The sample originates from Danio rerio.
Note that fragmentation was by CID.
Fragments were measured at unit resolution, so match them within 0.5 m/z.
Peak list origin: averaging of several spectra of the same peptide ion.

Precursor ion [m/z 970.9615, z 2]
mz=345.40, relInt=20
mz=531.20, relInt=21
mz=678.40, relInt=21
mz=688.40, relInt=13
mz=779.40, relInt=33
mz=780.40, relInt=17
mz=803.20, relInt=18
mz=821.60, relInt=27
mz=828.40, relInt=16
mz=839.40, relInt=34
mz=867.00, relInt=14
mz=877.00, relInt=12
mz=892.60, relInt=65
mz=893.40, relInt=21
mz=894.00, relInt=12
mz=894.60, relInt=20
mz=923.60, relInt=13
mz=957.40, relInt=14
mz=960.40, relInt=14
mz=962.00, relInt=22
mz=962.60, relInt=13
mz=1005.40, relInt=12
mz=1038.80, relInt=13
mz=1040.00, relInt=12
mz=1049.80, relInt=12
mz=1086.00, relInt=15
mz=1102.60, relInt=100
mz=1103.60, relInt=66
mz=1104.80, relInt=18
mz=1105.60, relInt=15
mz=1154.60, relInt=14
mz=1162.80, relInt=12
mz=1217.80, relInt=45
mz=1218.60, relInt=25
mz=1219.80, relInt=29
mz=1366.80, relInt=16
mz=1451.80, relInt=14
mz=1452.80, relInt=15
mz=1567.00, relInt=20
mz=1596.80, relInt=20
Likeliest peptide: TSSVDSFDPILTM[Oxidation]GEPTK (0.99)
Modified residues: oxidation on M13; Chemical formula: C83H133N19O32S; Matched intensity: 65%; Bonds covered: 11 of 17; Residues whose order the peaks leave open: T1-S2, S3-V4, S6-F7, G14-E15, P16-K18
Explained peaks:
345.40	y3
531.20	y5
678.40	y6
779.40	y7
892.60	y8
1005.40	y9
1102.60	y10
1217.80	y11
1451.80	y13
1567.00	y14
877.00	y16²⁺
839.40	b8
1049.80	b10
1162.80	b11
1596.80	b15
821.60	b8-H2O
962.00	precursor-H2O²⁺
780.40	y7 iso1
893.40	y8 iso1
1103.60	y10 iso1